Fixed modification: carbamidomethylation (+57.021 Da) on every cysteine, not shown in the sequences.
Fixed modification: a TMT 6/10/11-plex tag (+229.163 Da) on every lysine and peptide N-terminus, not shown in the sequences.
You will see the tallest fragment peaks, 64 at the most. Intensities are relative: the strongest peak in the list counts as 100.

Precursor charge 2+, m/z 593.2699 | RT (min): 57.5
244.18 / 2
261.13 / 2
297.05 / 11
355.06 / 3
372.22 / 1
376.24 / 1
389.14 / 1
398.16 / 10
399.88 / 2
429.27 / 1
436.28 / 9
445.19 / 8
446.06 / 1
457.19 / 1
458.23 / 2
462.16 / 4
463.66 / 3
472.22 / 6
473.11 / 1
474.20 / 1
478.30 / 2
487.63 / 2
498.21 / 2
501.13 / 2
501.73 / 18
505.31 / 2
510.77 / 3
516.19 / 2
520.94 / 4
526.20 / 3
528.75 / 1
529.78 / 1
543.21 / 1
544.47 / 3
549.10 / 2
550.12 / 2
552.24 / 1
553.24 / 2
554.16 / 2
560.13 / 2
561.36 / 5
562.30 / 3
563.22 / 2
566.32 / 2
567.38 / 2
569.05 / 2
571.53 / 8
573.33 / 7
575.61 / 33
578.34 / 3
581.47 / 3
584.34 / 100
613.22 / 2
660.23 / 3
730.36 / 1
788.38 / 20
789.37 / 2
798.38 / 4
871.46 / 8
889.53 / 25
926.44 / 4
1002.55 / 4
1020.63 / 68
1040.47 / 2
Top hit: DLDSQTMM(+15.99) - near certain
Monoisotopic mass: 1184.5256 Da | Mass error: -0.3 ppm | Matched intensity: 59% | Cleavages seen: 6 of 7 | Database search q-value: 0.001 | Source protein: Alpha-1-antichymotrypsin (SERPINA3, P01011) | Protein positions: 198-205 | Specificity: one end was not made by the enzyme | Order not shown by the fragments: D1-L2
Fragment matches: 297.05 -> y2; 398.16 -> y3; 526.20 -> y4; 458.23 -> b2; 573.33 -> b3; 660.23 -> b4; 788.38 -> b5; 889.53 -> b6; 1020.63 -> b7; 871.46 -> b6-H2O; 1002.55 -> b7-H2O; 584.34 -> precursor-H2O 2+; 789.37 -> b5 isotope

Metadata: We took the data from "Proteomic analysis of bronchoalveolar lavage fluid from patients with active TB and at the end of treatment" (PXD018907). Sample species: Homo sapiens. Sample details: material: bronchoalveolar lavage fluid supernatant; mixed groups: active TB pretreatment and end of treatment in one TMT set; extract: albumin and IgG depleted, C18 StageTip fractionated peptides; fraction: fraction 1. Digestion of the proteins employed trypsin. Setup: Orbitrap Fusion Lumos, CID. The fragment scans are low resolution (about ±0.5 m/z).